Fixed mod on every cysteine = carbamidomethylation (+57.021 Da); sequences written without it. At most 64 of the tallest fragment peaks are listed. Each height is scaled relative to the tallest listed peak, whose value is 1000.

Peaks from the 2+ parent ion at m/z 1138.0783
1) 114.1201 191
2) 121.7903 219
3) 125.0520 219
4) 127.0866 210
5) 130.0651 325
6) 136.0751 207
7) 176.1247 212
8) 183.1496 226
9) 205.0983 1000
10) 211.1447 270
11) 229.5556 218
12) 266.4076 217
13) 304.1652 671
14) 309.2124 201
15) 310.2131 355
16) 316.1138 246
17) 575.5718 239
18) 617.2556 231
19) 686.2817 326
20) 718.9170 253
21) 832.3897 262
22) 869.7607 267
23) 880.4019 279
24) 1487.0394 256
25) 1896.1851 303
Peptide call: AMGEEVSVITSTVDKDPLVVW
Probability correct: 0.60
Observed mass: 2274.142 Da
Peak identities: y1 = 205.0983; y2 = 304.1652; PLV internal = 310.2131; GEE internal = 316.1138; b6 = 617.2556; b7-H2O = 686.2817

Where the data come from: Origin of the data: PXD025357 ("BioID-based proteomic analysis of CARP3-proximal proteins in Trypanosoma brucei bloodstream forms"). The biological source of the sample is Trypanosoma brucei. Conditions of this sample: material: cells; time: bloodstream form. Proteolysis was carried out with trypsin. Instrument of acquisition: Q Exactive. Fragments with a clear isotope pattern were recalculated as singly charged ions.